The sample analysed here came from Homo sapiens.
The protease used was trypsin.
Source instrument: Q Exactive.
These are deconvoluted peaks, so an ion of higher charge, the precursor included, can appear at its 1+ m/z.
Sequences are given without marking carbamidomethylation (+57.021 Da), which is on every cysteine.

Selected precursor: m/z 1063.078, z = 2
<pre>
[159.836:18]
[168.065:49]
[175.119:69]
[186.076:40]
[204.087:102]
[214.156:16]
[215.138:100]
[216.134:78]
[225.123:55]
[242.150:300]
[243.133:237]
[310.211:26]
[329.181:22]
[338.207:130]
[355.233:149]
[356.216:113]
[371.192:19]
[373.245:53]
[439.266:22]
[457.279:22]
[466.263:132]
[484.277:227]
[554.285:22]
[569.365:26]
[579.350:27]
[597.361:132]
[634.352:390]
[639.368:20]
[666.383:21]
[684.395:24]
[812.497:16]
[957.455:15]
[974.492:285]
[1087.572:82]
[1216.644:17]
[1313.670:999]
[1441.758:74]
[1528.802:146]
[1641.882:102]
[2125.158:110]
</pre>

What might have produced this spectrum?
#1 ELLQLSKPELPQDGTSTLR - 0.99

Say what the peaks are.
175.119 → y1
214.156 → internal-LQ-CO
215.138 → a2
216.134 → internal-SK
225.123 → b2-H2O
242.150 → internal-LQ
243.133 → b2
329.181 → internal-QLS
338.207 → b3-H2O
355.233 → internal-LLQ
356.216 → b3
457.279 → internal-QLSK
466.263 → b4-H2O
484.277 → b4
569.365 → a5
579.350 → b5-H2O
597.361 → b5
634.352 → y6
666.383 → b6-H2O
684.395 → b6
812.497 → b7
957.455 → y9-NH3
974.492 → y9
1087.572 → y10
1313.670 → y12
1441.758 → y13
1528.802 → y14
1641.882 → y15
2125.158 → prec

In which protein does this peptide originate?
Proenkephalin-A (PENK, P01210), residues 67 to 85.

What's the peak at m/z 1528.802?
Ion y14 is the peak at m/z 1528.802: the last 14 residues (SKPELPQDGTSTLR), charge 1+.

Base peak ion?
At m/z 1313.670 the ion is y12, which denotes the last 12 residues (PELPQDGTSTLR), charge 1+.